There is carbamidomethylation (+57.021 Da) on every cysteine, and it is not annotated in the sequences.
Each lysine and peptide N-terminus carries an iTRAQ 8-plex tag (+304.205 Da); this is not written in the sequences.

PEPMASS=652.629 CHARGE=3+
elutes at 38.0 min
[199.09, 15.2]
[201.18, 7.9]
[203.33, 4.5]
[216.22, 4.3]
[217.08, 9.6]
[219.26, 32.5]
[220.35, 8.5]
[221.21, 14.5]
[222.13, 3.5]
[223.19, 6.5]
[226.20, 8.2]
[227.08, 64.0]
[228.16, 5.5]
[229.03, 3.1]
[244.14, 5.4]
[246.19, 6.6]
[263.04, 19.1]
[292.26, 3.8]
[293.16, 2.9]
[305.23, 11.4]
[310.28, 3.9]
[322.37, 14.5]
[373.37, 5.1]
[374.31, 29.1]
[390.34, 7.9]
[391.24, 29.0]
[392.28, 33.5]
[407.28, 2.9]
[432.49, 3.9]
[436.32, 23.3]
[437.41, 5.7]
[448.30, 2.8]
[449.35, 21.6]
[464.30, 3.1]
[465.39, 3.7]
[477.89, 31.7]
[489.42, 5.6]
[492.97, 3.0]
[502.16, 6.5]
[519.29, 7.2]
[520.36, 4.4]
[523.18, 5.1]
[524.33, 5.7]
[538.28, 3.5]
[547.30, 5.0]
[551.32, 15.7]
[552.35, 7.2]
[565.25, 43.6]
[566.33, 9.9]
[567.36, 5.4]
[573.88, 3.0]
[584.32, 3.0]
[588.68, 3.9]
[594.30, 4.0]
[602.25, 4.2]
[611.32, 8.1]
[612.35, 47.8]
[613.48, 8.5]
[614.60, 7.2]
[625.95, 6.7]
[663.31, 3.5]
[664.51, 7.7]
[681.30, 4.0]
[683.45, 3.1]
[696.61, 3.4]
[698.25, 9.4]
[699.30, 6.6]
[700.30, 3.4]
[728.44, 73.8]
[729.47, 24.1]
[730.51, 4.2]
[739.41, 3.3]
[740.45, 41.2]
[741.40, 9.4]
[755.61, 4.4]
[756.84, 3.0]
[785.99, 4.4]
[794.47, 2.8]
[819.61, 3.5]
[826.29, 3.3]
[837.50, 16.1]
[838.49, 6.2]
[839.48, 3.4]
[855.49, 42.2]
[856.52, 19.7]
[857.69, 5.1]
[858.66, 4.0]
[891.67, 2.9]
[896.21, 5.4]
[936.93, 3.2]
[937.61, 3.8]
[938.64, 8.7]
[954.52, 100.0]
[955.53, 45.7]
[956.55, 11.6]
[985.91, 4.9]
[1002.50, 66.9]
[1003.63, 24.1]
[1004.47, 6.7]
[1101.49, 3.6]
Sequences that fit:
  SGYQDM(ox)PEYENFR	0.99
Matched intensity: 57%
Bond coverage: 10 of 12
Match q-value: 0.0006
Stretches of unproven order: P7-E8, F12-R13
Explained peaks: y2+ +FR 322.37 | y3+ +N 436.32 | y4+ +E 565.25 | y5+ +Y 728.44 | y7+ +PE 954.52 | y7++ 477.89 | y8+ +M(ox) 1101.49 | y8++ 551.32 | b1+ +S 392.28 | b2+ +G 449.35 | b3+ +Y 612.35 | b4+ +Q 740.45 | b5+ +D 855.49 | b6+ +M(ox) 1002.50 | y2-NH3+ 305.23 | y4-H2O+ 547.30 | b5-H2O+ 837.50 | y3+ 13C 437.41 | y4+ 13C 566.33 | b3+ 13C 613.48 | y5+ 13C 729.47 | b4+ 13C 741.40 | b5+ 13C 856.52 | y7+ 13C 955.53 | b6+ 13C 1003.63

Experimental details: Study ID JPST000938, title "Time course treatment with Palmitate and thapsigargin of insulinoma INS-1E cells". Sample organism: Rattus rattus. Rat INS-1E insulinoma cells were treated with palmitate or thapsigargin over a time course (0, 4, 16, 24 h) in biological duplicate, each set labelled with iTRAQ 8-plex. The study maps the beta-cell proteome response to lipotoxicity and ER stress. The sample: material: INS-1E insulinoma cells; strain: INS-1E. Digest: trypsin. Mass spectrometer: LTQ Orbitrap Velos. Fragmentation method: CID. Fragment m/z values are accurate only to about 0.5.